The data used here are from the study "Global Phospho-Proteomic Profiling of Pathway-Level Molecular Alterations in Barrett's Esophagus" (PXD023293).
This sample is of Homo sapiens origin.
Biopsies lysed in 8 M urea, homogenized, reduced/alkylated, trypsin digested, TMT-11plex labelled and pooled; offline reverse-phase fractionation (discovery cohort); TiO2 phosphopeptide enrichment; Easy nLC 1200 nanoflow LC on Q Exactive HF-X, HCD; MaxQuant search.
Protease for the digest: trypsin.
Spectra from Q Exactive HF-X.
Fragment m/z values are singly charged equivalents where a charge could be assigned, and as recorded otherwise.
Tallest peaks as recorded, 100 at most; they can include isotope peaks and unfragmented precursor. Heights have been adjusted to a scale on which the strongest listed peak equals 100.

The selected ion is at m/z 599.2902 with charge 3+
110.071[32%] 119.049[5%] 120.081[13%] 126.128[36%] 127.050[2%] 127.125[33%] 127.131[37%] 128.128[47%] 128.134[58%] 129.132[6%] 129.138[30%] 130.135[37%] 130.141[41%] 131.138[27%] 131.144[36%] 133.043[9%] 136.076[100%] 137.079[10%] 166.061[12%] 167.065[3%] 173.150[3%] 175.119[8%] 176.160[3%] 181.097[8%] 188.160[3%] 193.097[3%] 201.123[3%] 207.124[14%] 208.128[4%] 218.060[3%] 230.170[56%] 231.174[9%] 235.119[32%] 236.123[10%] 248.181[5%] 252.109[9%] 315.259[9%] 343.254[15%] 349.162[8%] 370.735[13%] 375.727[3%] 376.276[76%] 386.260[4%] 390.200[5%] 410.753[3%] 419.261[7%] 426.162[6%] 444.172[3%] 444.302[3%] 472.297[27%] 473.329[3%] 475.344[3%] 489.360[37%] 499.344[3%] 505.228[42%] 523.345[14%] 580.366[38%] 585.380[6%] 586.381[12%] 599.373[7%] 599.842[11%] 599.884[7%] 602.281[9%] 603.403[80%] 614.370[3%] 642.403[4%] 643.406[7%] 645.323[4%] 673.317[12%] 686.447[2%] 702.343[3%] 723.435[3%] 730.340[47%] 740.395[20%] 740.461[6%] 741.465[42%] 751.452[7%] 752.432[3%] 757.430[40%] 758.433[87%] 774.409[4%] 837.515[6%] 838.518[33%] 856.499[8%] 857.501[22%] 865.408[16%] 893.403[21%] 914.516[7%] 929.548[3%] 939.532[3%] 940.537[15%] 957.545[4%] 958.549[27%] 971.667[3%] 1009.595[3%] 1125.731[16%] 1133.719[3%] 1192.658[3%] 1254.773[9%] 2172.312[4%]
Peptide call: (tmt)-C(cam)DPAGYYC(cam)GFK(tmt)
Certainty: 0.99
Not ruled out: none in contention
Modifications: a TMT 6/10/11-plex tag on the N-terminus, carbamidomethylation on C1, carbamidomethylation on C8 and a TMT 6/10/11-plex tag on K11
Molecular formula: C75[13C]8H120N16[15N]2O22S2
Calculated monoisotopic mass: 1794.8475 Da
Precursor mass error: +0.7 ppm
Matched intensity: 53%
Bonds covered: 10 of 10
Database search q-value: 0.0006
Species: Homo sapiens
Precursor neutral mass: 1794.849 Da
Stretches of unproven order: none
Peak annotations: immonium Y 136.076 | y1 376.276 | tag reporter 128.134 | whole tag 230.170 | tag reporter 128.128 | b5 730.340 | b2 505.228 | tag reporter 130.141 | y3 580.366 | tag reporter 127.131 | tag reporter 130.135 | tag reporter 126.128 | tag reporter 131.144 | tag reporter 127.125 | tag reporter 129.138 | tag reporter 131.138 | b6 893.403 | y4 740.395 | a6 865.408 | y2 523.345 | immonium F 120.081 | b4 673.317 | immonium Y iso1 137.079 | immonium C(cam) 133.043 | whole tag iso1 231.174 | b3 602.281 | tag reporter 129.132 | b1 390.200 | a4 645.323 | a5 702.343